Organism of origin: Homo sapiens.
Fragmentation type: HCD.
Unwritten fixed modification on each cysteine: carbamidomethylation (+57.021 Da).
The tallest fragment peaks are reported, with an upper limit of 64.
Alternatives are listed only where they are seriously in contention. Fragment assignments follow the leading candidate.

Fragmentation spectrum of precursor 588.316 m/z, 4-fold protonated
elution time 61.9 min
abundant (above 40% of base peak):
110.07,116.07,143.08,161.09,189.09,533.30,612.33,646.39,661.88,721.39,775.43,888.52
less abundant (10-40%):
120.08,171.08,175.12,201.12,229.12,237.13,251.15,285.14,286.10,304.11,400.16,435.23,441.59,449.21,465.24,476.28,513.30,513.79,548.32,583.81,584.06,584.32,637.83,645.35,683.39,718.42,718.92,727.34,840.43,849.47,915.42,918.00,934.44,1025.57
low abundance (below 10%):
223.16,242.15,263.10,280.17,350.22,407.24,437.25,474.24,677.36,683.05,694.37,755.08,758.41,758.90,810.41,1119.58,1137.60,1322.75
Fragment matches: {"imm(H)": 110.07, "imm(F)": 120.08, "a2": 161.09, "b2-H2O": 171.08, "y1": 175.12, "b2": 189.09, "internal-SI": 201.12, "internal-IH-CO": 223.16, "internal-DL": 229.12, "internal-VH": 237.13, "internal-IH": 251.15, "internal-FD": 263.10, "internal-HF": 285.14, "b3-H2O": 286.10, "b3": 304.11, "internal-LVH": 350.22, "internal-HFD": 400.16, "internal-PSIH": 435.23, "y12^3": 441.59, "b8-H2O^2": 449.21, "internal-DLVH": 465.24, "y4": 476.28, "y5": 533.30, "internal-PSIHI": 548.32, "prec-H2O^4": 583.81, "prec-NH3^4": 584.06, "prec-NH3^4 13C": 584.32, "y16^3": 612.33, "y17^3": 645.35, "y6": 646.39, "y12^2": 661.88, "internal-PSIHIE": 677.36, "y18^3": 683.05, "y18^3 13C": 683.39, "y13^2": 718.42, "y13^2 13C": 718.92, "y19^3": 721.39, "y20^3": 755.08, "y7-NH3": 758.41, "y7": 775.43, "y15^2": 849.47, "y8": 888.52, "b8": 915.42, "y16^2": 918.00, "y9": 1025.57, "y12": 1322.75}
Proposed sequence: STDLVHFDIPSIHIELGSTLR, confident, 99%
Theoretical neutral mass: 2349.2329 Da | Backbone bonds with an ion: 15 of 20 | Neutral mass: 2349.235 Da | Residues whose order the peaks leave open: F7-D8, P10-I12, S18-L20